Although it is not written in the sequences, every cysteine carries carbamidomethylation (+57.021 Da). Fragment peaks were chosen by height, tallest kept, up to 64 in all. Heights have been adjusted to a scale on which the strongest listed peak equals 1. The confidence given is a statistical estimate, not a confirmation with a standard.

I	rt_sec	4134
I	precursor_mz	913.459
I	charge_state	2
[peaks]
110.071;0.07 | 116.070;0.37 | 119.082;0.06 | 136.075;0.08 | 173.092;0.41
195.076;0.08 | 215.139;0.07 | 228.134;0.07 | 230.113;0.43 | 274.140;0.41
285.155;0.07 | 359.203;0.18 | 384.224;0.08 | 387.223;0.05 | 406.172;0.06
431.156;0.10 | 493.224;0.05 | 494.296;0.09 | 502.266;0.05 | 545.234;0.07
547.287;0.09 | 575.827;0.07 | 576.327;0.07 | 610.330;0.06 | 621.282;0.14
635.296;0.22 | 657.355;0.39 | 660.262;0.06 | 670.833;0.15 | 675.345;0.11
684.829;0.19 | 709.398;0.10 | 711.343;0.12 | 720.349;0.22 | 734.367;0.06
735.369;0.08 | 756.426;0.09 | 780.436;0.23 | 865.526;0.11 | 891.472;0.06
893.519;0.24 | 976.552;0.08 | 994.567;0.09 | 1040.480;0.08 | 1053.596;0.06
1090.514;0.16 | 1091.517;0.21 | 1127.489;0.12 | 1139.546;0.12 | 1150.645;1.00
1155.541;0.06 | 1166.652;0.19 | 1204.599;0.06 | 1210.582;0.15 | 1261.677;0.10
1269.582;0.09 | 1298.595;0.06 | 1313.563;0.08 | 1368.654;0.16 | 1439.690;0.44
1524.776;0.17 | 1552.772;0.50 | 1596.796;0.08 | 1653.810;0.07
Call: TQWEDPRLENVAITGP (99%)
Intensity explained: 48%
Cleavages seen: 10 of 15
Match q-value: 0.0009
From protein: E3 ubiquitin-protein ligase NEDD4 (NEDD4, P46934)
Location: 918-933
Taxon: Homo sapiens
Precursor neutral mass: 1824.903 Da
Ion assignments:
116.070 → y1
173.092 → y2
215.139 → IT internal
230.113 → b2
274.140 → y3
285.155 → NVA internal
387.223 → y4
431.156 → WED internal
545.234 → b4
610.330 → PRLEN internal
635.296 → b10++
660.262 → b5
684.829 → b11++
709.398 → PRLENV internal
711.343 → b12-H2O++
720.349 → b12++
1155.541 → b9
1166.652 → y11
1269.582 → b10
1368.654 → b11
1439.690 → b12
1524.776 → a13
1552.772 → b13
1596.796 → y14
1653.810 → b14

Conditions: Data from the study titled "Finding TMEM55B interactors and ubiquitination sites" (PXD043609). Sample species: Homo sapiens. Recorded for this sample: strain: U2OS; material: cells; genotype: overexpression of TMEM55B-GFP; extract: GFP immunoprecipitation, gel bands. Proteolysis was carried out with trypsin. For these measurements the instrument was Orbitrap Fusion Lumos and fragmentation was done by HCD.